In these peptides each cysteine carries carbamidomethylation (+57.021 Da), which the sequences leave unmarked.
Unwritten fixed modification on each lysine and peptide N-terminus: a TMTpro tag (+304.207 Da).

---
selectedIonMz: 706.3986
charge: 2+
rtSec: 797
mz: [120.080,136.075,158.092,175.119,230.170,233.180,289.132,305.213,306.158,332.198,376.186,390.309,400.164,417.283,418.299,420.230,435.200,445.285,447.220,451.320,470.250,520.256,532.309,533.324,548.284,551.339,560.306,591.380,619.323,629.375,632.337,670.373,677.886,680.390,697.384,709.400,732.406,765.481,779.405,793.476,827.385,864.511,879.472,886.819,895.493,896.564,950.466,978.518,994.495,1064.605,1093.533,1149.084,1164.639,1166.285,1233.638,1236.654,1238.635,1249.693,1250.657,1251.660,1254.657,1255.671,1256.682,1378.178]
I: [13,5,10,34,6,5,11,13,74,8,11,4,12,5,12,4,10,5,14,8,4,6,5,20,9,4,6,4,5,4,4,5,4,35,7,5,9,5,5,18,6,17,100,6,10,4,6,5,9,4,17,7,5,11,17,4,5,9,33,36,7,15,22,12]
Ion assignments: immonium F (120.080), y1-NH3 (158.092), y1 (175.119), y2-NH3 (289.132), whole tag (305.213), y2 (306.158), internal-FLA (332.198), internal-DFL (376.186), b1 (418.299), y3 (435.200), internal-DFLA (447.220), b2 (533.324), y4 (548.284), y5 (619.323), b3 (680.390), y6 (732.406), a4 (765.481), b4 (793.476), b5 (864.511), y7 (879.472), y8 (994.495)
Proposed peptides:
* IDFLAIEMR (0.99)
Formula: C58[13C]7H107N13[15N]2O17S; Error: -2.8 ppm; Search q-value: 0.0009; Protein's organism: Homo sapiens; Peptide ends: one end was not made by the enzyme; Residues whose order the peaks leave open: none

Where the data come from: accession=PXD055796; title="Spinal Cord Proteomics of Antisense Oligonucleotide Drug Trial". The sample analysed here came from Homo sapiens. Urea lysis, LysC/trypsin digestion, HLB desalting, TMT labelling with a pooled internal standard per batch, high-pH reversed-phase offline fractionation, nano C18 180-min gradient, data-dependent HCD MS/MS on Orbitrap Astral. Digested with trypsin. The measurements used Orbitrap Astral as the mass spectrometer and HCD for fragmentation.